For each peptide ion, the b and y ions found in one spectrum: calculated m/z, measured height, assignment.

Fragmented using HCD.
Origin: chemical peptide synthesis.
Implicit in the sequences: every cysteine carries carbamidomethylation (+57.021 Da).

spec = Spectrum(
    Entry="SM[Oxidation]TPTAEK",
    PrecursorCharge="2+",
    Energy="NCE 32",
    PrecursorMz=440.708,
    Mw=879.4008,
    peaks=[(147.113, 410, "y1"), (235.075, 689, "b2"), (273.150, 80, "y5++"), (276.155, 170, "y2"), (323.674, 10, "y6++"), (336.122, 140, "b3"), (347.193, 280, "y3"), (448.240, 220, "y4"), (545.293, 999, "y5"), (646.341, 949, "y6"), (793.376, 20, "y7")]
)

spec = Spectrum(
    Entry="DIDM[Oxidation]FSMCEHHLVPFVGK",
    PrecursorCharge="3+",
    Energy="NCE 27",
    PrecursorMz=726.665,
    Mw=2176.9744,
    peaks=[(147.113, 70, "y1"), (204.134, 120, "y2"), (229.118, 280, "b2"), (303.203, 80, "y3"), (344.145, 250, "b3"), (448.771, 50, "y8++"), (491.181, 150, "b4"), (517.301, 60, "y9++"), (547.324, 539, "y5"), (581.822, 20, "y10++"), (638.249, 50, "b5"), (646.392, 110, "y6"), (661.837, 150, "y11++"), (727.358, 450, "y12++"), (759.476, 70, "y7"), (766.802, 30, "b12++"), (770.874, 859, "y13++"), (816.336, 60, "b13++"), (844.408, 949, "y14++"), (896.535, 60, "y8"), (917.925, 320, "y15++"), (975.439, 999, "y16++"), (1033.594, 20, "y9")]
)

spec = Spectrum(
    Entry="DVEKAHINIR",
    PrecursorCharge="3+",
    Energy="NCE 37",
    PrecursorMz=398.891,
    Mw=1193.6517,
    peaks=[(175.119, 539, "y1"), (215.103, 120, "b2"), (288.203, 190, "y2"), (326.698, 729, "y5++"), (340.672, 10, "b6++"), (362.217, 220, "y6++"), (402.246, 809, "y3"), (426.264, 170, "y7++"), (490.785, 90, "y8++"), (515.330, 999, "y4"), (543.277, 40, "b5"), (652.389, 569, "y5"), (680.336, 30, "b6"), (723.426, 589, "y6"), (851.521, 30, "y7")]
)

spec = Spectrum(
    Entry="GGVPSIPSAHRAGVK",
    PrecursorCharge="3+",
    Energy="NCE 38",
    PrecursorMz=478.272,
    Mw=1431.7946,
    peaks=[(115.050, 30, "b2"), (147.113, 120, "y1"), (214.119, 60, "b3"), (246.181, 10, "y2"), (303.203, 10, "y3"), (334.204, 30, "y6++"), (369.722, 40, "y7++"), (374.240, 30, "y4"), (413.238, 110, "y8++"), (461.764, 999, "y9++"), (518.307, 70, "y10++"), (530.341, 50, "y5"), (561.823, 50, "y11++"), (610.349, 50, "y12++"), (667.400, 80, "y6"), (738.437, 80, "y7"), (825.469, 150, "y8"), (922.522, 619, "y9"), (1035.606, 10, "y10"), (1122.638, 30, "y11")]
)

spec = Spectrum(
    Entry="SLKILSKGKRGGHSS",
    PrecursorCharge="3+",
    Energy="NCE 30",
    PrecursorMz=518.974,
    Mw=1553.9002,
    peaks=[(106.050, 30, "y1"), (193.082, 230, "y2"), (201.123, 110, "b2"), (329.218, 70, "b3"), (393.204, 70, "y8++"), (442.302, 190, "b4"), (457.252, 60, "y9++"), (500.768, 210, "y10++"), (555.386, 30, "b5"), (557.310, 709, "y11++"), (613.852, 959, "y12++"), (677.899, 999, "y13++"), (681.920, 360, "b13++"), (734.441, 60, "y14++"), (785.401, 80, "y8")]
)

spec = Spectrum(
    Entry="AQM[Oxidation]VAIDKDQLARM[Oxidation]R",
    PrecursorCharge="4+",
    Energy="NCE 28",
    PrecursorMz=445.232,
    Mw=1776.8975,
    peaks=[(175.119, 95, "y1"), (200.103, 347, "b2"), (322.154, 21, "y2"), (345.191, 84, "y8+++"), (347.138, 63, "b3"), (383.533, 74, "y9+++"), (395.721, 200, "y6++"), (421.228, 273, "y10+++"), (437.229, 210, "b8++"), (444.907, 547, "y11+++"), (453.235, 158, "y7++"), (477.929, 315, "y12+++"), (478.255, 337, "y3"), (517.282, 221, "y8++"), (526.941, 999, "y13+++"), (549.293, 74, "y4"), (569.627, 126, "y14+++"), (574.796, 620, "y9++"), (631.338, 337, "y10++"), (666.856, 715, "y11++"), (716.390, 126, "y12++")]
)

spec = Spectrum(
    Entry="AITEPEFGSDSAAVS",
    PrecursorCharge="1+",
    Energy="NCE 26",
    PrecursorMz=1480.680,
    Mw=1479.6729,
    peaks=[(415.219, 50, "b4"), (641.314, 90, "b6"), (693.305, 30, "y8"), (788.383, 200, "b7"), (840.373, 160, "y9"), (845.404, 100, "b8"), (932.436, 120, "b9"), (1047.463, 130, "b10"), (1066.469, 999, "y11"), (1134.495, 160, "b11"), (1195.511, 90, "y12"), (1205.532, 300, "b12"), (1276.569, 509, "b13"), (1296.559, 70, "y13"), (1375.638, 450, "b14")]
)

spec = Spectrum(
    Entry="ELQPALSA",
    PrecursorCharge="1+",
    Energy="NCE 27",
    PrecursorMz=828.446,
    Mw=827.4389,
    peaks=[(243.134, 30, "b2"), (290.171, 70, "y3"), (361.208, 20, "y4"), (371.193, 150, "b3"), (458.261, 999, "y5"), (539.282, 120, "b5"), (586.320, 60, "y6"), (652.366, 210, "b6"), (739.398, 90, "b7")]
)

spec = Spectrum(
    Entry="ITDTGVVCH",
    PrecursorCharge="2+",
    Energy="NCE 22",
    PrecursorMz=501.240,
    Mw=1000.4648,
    peaks=[(156.077, 291, "y1"), (215.139, 437, "b2"), (316.107, 104, "y2"), (330.166, 62, "b3"), (415.176, 166, "y3"), (431.214, 104, "b4"), (571.266, 208, "y5"), (587.304, 62, "b6"), (672.313, 250, "y6"), (787.340, 999, "y7"), (888.388, 562, "y8")]
)

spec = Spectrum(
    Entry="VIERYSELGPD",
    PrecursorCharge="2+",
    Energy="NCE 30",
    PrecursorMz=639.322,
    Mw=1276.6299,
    peaks=[(213.160, 40, "b2"), (231.098, 999, "y2"), (288.119, 559, "y3"), (401.203, 60, "y4"), (439.224, 20, "b7++"), (498.303, 40, "b4"), (661.367, 20, "b5"), (748.399, 50, "b6"), (877.441, 360, "b7"), (936.442, 20, "y8"), (990.525, 480, "b8"), (1047.547, 649, "b9"), (1065.485, 150, "y9"), (1178.569, 20, "y10")]
)

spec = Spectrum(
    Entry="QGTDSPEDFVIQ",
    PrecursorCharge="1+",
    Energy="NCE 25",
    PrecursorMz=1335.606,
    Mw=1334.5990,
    peaks=[(489.194, 230, "b5"), (506.297, 50, "y4"), (715.289, 120, "b7"), (830.316, 230, "b8"), (847.420, 490, "y7"), (934.452, 100, "y8"), (977.385, 430, "b9"), (1076.453, 999, "b10"), (1189.537, 699, "b11")]
)

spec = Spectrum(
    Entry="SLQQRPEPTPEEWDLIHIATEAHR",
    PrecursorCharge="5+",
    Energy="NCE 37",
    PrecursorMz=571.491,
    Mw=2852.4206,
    peaks=[(156.593, 30, "y2++"), (175.119, 280, "y1"), (192.111, 30, "y3++"), (201.123, 330, "b2"), (312.178, 110, "y2"), (329.182, 40, "b3"), (383.215, 250, "y3"), (399.217, 20, "y7++"), (420.222, 40, "b7++"), (467.746, 420, "y8++"), (468.749, 90, "b8++"), (512.258, 160, "y4"), (519.272, 60, "b9++"), (524.288, 90, "y9++"), (567.799, 20, "b10++"), (580.830, 80, "y10++"), (606.304, 60, "y15+++"), (613.305, 300, "y5"), (638.344, 160, "y11++"), (684.342, 999, "y6"), (686.341, 70, "b17+++"), (731.383, 110, "y12++"), (781.397, 20, "b20+++"), (795.905, 120, "y13++"), (797.426, 619, "y7"), (839.437, 250, "b7"), (842.423, 10, "y21+++"), (860.426, 90, "y14++"), (908.952, 130, "y15++"), (934.485, 599, "y8"), (936.490, 90, "b8"), (1037.537, 120, "b9"), (1047.569, 140, "y9"), (1160.653, 40, "y10"), (1275.680, 40, "y11"), (1461.760, 20, "y12")]
)

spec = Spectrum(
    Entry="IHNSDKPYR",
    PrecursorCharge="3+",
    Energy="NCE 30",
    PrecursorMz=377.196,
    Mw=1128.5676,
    peaks=[(175.119, 240, "y1"), (218.121, 300, "y3++"), (251.150, 310, "b2"), (282.169, 20, "y4++"), (338.182, 220, "y2"), (339.682, 10, "y5++"), (365.193, 70, "b3"), (383.198, 80, "y6++"), (435.235, 999, "y3"), (440.220, 180, "y7++"), (452.225, 20, "b4"), (508.749, 380, "y8++"), (563.330, 220, "y4"), (567.252, 60, "b5"), (678.357, 60, "y5"), (765.389, 120, "y6"), (879.432, 160, "y7")]
)